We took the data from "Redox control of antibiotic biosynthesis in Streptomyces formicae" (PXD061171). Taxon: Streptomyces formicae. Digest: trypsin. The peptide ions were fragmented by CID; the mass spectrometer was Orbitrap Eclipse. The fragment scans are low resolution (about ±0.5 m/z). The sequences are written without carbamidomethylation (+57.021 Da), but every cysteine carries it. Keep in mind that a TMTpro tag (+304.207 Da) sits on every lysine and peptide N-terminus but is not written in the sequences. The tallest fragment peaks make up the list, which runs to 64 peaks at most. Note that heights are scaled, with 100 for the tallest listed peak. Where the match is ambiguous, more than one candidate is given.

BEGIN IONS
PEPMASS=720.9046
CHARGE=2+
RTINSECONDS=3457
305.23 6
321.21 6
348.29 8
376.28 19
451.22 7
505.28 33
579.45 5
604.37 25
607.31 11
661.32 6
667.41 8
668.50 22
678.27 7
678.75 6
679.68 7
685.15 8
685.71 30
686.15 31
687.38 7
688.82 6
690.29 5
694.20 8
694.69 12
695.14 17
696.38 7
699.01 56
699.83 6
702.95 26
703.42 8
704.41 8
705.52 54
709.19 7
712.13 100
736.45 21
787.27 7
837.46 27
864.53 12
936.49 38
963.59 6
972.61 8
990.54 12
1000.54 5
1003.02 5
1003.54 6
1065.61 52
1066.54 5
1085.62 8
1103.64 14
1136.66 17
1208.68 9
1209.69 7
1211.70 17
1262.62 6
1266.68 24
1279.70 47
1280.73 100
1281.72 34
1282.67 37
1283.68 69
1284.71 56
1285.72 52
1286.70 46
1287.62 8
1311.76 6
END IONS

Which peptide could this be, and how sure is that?
AEVTPSTIYR, 0.99

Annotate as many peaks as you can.
451.22: y(3)
736.45: y(6)
837.46: y(7)
936.49: y(8)
1065.61: y(9)
376.28: b(1)
505.28: b(2)
604.37: b(3)
705.52: b(4)
990.54: b(7)
1103.64: b(8)
1266.68: b(9)
321.21: y(2)-NH3
972.61: b(7)-H2O
1085.62: b(8)-H2O
348.29: a(1)
712.13: precursor-H2O^2+
1066.54: y(9) iso1

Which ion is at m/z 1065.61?
m/z 1065.61 = y(9); the last 9 residues (EVTPSTIYR), charge 1+.

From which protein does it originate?
Transcriptional regulator, TetR family (KY5_0128c, A0A291Q0W9), residues 40 to 49.

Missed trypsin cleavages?
Missed cleavages: none.

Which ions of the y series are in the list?
y3, y6, y7, y8 and y9.